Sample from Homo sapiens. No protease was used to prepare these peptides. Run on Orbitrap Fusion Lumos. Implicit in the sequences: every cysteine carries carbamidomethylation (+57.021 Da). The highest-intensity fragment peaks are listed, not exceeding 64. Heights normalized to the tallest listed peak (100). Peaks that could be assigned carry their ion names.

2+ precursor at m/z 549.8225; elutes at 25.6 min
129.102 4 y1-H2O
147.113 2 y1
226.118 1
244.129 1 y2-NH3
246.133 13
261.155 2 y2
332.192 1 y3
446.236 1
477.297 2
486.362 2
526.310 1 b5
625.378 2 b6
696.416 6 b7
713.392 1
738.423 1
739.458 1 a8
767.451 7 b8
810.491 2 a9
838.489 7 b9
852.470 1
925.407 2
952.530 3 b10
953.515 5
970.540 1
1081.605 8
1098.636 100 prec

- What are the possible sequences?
  RIAGQVAAANK
Confidence: almost certain
Close rivals: none

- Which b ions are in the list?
  b5, b6, b7, b8, b9 and b10.